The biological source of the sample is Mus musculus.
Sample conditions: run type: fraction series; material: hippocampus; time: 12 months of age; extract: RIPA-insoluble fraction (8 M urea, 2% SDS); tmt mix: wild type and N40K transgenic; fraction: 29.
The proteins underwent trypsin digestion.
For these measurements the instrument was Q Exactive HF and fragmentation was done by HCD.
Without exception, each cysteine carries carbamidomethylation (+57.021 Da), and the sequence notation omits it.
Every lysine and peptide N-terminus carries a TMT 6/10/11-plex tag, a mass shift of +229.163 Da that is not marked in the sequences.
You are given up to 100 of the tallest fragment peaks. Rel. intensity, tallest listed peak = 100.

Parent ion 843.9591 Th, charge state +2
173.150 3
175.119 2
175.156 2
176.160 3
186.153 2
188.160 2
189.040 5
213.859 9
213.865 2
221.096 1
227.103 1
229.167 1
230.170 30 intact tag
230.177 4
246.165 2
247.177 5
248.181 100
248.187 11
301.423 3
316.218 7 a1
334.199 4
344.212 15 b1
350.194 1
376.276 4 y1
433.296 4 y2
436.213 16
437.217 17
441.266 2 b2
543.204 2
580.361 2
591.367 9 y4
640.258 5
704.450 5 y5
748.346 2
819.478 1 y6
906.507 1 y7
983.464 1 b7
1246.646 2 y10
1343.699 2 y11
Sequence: NPPENSDIGTGK
Chance of being right: 99%
Other contenders: n/a
Modifications: only the fixed ones | Formula: C66[13C]8H121N17[15N]2O25 | Calculated monoisotopic mass: 1685.8990 Da | Share of listed intensity explained: 29% | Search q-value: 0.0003 | Protein match: Eukaryotic translation initiation factor 5 (Eif5, P59325) | Protein positions: 144-155 | Precursor neutral mass: 1685.904 Da | Order not shown by the fragments: P3-N5, G9-T10